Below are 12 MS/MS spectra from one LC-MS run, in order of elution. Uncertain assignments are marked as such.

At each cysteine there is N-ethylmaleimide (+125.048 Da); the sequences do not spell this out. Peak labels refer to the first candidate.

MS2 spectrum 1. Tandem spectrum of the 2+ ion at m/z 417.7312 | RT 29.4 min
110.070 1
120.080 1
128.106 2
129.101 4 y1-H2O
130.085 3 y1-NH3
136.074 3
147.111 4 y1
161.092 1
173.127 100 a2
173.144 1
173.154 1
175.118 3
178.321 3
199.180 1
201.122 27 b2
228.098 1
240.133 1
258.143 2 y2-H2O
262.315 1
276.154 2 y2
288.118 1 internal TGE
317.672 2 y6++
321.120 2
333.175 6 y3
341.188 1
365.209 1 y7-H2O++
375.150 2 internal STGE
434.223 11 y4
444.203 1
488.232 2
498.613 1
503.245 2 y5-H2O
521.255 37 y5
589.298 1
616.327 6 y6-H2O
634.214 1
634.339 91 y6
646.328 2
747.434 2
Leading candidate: SLLSTGEK (prob. 0.99)

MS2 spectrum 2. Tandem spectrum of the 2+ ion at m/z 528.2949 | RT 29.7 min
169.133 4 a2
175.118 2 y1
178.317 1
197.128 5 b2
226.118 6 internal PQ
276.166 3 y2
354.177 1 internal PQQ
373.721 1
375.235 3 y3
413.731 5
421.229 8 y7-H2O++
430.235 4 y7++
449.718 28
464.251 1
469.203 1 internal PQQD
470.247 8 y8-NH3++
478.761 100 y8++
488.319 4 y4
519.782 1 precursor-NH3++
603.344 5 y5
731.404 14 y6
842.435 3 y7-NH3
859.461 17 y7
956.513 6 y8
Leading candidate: VPQQDLVTR (prob. 0.99)

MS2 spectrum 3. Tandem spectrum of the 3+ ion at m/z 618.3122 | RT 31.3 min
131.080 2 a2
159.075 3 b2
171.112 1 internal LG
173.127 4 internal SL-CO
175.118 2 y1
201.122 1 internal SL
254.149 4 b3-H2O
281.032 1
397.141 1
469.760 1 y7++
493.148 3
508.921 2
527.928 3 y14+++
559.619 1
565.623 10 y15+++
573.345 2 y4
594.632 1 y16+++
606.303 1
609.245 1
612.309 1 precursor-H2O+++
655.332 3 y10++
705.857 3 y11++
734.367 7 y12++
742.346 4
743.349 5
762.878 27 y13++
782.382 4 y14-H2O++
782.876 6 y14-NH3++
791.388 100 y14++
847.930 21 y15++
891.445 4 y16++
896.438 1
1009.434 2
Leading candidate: ASLGGGTNQELHDEIRR (prob. 0.99)

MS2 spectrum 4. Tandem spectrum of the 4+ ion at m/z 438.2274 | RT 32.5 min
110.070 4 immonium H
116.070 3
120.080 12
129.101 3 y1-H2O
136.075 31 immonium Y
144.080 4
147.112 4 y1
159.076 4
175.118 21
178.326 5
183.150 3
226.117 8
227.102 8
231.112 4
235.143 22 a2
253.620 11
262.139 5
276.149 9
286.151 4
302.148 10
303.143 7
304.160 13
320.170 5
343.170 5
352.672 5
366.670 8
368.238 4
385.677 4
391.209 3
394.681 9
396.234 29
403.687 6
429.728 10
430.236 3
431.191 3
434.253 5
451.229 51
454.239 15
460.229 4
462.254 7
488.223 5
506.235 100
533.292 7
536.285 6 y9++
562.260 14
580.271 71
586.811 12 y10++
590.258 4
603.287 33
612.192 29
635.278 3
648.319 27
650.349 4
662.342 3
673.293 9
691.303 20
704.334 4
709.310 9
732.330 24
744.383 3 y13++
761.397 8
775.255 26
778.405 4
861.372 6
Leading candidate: YVDSLTAEHHSHLLK (prob. 0.90)
Probably co-isolated: YRADPEEFER, 3+, precursor 437.87. Ions: 175.118 = y1; 304.160 = y2; 320.170 = b2; 391.209 = b3; 451.229 = y3; 506.235 = b4; 580.271 = y4; 603.287 = b5; 709.310 = y5; 732.330 = b6; 861.372 = b7

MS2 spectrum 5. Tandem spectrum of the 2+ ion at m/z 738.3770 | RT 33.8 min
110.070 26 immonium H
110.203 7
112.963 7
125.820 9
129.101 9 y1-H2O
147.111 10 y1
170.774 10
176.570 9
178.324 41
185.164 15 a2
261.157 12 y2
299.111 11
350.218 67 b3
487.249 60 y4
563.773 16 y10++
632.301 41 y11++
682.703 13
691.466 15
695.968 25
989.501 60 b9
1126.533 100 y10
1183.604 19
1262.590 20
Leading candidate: LVHPDAQIDPENK (prob. 0.90)

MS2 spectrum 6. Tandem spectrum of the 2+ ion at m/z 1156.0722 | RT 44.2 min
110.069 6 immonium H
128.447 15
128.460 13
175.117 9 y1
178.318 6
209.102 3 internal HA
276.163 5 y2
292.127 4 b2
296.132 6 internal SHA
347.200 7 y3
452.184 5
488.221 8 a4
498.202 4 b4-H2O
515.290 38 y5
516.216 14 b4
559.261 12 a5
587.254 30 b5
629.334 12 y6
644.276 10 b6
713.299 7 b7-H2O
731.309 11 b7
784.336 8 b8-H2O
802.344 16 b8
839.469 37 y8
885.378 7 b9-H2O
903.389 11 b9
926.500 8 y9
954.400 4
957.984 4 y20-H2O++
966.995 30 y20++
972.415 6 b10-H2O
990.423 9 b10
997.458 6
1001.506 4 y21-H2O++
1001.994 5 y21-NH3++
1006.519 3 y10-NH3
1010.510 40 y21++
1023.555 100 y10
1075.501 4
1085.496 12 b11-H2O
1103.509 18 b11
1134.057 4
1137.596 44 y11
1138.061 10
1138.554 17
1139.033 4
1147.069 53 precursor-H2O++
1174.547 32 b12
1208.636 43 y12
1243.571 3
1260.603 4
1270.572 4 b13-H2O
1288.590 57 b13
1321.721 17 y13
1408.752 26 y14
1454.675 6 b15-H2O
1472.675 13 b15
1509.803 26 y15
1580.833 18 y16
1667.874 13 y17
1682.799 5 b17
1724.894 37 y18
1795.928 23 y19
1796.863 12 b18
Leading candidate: YQSHAGSATSLANPSPLNPAATR (prob. 0.99)

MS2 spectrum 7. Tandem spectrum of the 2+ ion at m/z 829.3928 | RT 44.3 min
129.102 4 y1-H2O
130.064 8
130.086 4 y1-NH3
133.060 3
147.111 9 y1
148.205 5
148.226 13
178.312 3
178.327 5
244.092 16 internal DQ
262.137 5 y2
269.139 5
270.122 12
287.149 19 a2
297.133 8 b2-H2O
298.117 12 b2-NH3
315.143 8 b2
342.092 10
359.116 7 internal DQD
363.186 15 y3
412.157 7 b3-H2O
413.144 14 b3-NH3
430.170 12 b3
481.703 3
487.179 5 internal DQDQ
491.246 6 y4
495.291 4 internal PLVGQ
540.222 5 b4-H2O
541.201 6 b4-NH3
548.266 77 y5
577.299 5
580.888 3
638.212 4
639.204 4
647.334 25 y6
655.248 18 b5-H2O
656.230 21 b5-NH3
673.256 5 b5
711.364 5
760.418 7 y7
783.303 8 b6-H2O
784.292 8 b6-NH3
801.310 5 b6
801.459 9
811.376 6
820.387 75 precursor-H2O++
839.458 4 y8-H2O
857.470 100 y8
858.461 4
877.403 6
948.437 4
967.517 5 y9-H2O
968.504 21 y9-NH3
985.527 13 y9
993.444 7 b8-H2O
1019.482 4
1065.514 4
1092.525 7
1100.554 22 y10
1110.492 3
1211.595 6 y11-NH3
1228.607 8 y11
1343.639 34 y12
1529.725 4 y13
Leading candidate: QWDQDQPLVGQTDK (prob. 0.99)

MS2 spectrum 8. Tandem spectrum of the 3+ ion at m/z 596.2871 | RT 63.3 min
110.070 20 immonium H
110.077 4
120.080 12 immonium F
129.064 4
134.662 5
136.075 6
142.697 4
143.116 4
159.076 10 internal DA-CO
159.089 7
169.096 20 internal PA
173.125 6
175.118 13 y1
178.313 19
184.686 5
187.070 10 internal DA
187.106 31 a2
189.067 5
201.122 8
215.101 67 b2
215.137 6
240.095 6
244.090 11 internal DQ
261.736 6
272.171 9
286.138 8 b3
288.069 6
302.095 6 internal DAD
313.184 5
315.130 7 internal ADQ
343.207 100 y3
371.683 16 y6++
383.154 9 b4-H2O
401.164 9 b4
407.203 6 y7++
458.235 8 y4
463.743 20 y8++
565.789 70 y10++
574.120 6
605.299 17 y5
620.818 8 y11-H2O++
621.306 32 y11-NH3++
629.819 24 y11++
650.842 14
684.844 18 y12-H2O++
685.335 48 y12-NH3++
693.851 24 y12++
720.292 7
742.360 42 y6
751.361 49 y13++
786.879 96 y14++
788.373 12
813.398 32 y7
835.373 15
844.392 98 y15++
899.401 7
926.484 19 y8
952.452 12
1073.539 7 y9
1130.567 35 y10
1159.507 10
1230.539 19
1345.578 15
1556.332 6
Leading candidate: VDADQQGFLAHFDPAR (prob. 0.99)

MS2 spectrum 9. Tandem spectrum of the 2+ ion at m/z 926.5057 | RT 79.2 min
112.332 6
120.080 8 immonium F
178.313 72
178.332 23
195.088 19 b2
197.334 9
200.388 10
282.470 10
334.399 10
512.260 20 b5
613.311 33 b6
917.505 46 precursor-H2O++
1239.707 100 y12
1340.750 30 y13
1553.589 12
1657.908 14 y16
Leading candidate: HGGFLTPATALGNVLVER (prob. 0.60)

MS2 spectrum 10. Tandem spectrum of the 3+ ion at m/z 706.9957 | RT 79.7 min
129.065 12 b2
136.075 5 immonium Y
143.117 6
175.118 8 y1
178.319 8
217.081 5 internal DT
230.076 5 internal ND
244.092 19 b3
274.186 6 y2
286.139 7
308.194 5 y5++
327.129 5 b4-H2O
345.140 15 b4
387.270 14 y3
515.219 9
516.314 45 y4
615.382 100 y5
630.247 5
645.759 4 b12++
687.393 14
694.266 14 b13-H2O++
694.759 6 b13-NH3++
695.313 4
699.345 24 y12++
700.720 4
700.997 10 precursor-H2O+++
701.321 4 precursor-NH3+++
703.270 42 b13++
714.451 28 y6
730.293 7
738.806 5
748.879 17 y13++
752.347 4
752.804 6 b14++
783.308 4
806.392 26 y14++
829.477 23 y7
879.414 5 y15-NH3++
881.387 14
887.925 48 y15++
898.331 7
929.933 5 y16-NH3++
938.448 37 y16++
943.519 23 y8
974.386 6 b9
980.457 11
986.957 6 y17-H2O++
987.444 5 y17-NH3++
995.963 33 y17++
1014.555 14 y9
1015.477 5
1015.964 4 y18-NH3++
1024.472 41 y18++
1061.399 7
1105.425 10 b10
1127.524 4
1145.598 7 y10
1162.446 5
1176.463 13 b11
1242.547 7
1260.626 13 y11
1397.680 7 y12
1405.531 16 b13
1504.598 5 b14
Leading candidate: AGDTYDVHDMANDVVELVR (prob. 0.99)

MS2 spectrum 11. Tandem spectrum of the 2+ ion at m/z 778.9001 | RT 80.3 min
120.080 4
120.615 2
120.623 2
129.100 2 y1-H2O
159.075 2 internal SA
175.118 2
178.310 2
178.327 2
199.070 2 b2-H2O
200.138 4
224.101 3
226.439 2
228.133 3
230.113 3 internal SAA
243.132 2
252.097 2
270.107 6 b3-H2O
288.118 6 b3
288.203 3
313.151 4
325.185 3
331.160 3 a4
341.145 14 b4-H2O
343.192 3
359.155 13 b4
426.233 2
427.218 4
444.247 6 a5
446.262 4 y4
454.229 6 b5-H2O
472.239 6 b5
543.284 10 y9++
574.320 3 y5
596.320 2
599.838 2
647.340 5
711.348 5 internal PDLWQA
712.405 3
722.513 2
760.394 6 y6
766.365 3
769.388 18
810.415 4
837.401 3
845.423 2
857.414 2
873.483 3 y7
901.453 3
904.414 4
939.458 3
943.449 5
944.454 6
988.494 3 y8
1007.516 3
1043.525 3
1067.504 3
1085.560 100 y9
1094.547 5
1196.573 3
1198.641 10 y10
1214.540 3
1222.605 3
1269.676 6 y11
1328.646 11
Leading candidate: ESAALPDLWQAVEK (prob. 0.99)

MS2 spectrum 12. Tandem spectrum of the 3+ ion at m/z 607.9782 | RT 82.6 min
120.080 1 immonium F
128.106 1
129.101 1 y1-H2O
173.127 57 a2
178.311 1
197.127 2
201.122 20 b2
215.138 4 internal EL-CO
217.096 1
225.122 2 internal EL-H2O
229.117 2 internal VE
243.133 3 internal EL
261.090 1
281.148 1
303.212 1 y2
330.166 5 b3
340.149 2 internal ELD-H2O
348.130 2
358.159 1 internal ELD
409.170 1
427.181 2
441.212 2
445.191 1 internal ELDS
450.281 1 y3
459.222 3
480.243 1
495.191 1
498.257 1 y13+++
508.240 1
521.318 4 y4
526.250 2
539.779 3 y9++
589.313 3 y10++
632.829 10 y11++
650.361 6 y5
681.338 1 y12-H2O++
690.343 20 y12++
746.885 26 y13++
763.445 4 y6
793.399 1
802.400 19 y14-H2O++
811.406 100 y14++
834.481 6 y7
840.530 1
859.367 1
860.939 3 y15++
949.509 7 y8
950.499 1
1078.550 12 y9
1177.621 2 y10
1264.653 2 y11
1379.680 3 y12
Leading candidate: TVELDSVEDALEAFRK (prob. 0.99)

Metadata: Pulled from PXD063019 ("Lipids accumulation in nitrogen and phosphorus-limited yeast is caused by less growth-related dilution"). Species in the dataset: Yarrowia lipolytica and Rhodotorula toruloides. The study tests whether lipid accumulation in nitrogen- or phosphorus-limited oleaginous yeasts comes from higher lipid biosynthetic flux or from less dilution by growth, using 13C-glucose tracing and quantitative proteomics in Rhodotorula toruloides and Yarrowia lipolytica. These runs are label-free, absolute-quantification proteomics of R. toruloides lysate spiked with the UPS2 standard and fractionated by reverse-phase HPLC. Sample conditions: strain: IFO0880; material: cells; method: label-free data-dependent acquisition, Orbitrap Fusion Lumos. Peptides were generated by digestion with trypsin. The method of fragmentation was HCD.